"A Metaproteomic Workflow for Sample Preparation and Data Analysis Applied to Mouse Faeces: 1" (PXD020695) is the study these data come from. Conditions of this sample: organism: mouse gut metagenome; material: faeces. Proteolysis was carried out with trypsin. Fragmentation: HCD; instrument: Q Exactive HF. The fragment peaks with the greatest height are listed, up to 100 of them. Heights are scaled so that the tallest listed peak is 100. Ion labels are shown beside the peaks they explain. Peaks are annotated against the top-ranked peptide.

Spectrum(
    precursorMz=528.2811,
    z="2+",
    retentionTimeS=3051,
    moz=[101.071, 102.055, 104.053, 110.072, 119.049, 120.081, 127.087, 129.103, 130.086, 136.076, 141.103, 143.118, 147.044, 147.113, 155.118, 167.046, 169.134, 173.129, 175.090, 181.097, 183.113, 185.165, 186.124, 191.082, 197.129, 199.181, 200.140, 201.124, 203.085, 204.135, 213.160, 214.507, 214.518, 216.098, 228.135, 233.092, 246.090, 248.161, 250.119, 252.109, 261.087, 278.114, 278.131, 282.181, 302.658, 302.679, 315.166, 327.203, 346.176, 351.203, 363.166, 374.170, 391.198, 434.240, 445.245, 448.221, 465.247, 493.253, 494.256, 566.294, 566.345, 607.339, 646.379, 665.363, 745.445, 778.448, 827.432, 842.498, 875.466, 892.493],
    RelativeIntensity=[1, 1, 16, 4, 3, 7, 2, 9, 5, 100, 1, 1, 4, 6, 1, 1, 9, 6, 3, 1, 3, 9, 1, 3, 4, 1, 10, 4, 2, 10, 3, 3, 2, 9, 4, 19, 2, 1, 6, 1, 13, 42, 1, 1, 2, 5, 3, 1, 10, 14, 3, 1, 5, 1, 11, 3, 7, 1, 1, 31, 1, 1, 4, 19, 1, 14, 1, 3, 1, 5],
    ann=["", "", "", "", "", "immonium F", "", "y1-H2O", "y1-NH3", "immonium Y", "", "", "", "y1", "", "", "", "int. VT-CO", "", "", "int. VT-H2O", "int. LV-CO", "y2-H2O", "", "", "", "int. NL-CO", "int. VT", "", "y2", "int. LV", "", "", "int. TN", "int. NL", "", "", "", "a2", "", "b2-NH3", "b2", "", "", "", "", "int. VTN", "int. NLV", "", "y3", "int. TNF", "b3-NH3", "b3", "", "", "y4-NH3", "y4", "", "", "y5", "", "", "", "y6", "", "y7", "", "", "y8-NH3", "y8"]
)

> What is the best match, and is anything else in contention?
#1 YNLVTNFGK (confidence 99%)